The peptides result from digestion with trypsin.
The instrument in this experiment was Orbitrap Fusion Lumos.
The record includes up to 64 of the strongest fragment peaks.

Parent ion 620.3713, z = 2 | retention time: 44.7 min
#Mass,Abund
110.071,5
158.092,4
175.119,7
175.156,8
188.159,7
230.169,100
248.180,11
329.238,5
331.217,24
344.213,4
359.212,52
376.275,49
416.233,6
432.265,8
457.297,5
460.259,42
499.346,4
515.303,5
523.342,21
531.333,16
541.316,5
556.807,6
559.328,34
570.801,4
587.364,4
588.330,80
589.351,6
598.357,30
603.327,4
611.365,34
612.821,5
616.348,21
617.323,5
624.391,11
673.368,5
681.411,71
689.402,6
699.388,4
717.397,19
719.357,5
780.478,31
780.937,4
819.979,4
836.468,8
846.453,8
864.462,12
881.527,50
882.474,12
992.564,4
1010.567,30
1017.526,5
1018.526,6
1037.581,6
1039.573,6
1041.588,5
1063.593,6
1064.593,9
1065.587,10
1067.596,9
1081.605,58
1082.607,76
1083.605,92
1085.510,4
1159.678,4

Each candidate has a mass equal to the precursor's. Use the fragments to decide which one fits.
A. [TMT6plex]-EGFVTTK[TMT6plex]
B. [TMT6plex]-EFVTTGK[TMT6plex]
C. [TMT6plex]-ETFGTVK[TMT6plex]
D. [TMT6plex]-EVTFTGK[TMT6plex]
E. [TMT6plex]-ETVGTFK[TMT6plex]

Candidate E.

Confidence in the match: confident
Interpreted peaks: 230.169 cleaved tag | 331.217 a1 | 359.212 b1 | 376.275 y1 | 432.265 a2 | 460.259 b2 | 523.342 y2 | 531.333 a3 | 541.316 b3-18 | 559.328 b3 | 611.365 p-18^2 | 616.348 b4 | 624.391 y3 | 681.411 y4 | 689.402 a5 | 699.388 b5-18 | 717.397 b5 | 780.478 y5 | 836.468 a6 | 846.453 b6-18 | 864.462 b6 | 881.527 y6